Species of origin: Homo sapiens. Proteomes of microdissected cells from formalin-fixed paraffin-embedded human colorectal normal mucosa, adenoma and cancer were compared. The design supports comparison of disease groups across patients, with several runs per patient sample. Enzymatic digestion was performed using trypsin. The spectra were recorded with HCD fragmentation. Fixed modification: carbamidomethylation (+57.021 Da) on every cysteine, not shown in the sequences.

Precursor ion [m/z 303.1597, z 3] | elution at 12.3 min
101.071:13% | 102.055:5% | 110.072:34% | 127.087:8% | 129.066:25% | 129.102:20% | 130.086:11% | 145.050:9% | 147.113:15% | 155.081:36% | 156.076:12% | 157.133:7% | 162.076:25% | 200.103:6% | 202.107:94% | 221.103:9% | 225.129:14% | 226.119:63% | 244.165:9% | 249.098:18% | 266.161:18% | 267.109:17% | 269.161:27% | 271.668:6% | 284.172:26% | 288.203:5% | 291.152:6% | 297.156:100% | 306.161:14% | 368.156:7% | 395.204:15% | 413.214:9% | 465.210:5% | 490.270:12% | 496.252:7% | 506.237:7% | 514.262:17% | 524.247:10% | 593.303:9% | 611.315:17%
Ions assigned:
  101.071 internal GA-CO
  102.055 immonium E
  110.072 immonium H
  127.087 a2
  129.066 internal GA
  129.102 y1-H2O
  130.086 y1-NH3
  147.113 y1
  155.081 b2
  200.103 internal GAA
  226.119 b3
  249.098 internal EH-H2O
  266.161 y2-H2O
  267.109 internal EH
  269.161 a4
  284.172 y2
  297.156 b4
  306.161 y5^2+
  368.156 internal TEH
  395.204 y3-H2O
  413.214 y3
  465.210 internal PTEH
  496.252 y4-H2O
  514.262 y4
  593.303 y5-H2O
  611.315 y5
Suggested sequence: PGAAPTEHK [99%]
Precursor mass error: +1.5 ppm
Source protein: Cell cycle and apoptosis regulator protein 2 (CCAR2, Q8N163)
Residues: 792-800
Species: Homo sapiens
Neutral mass: 906.457 Da
Order not fixed by the main ion series: P1-G2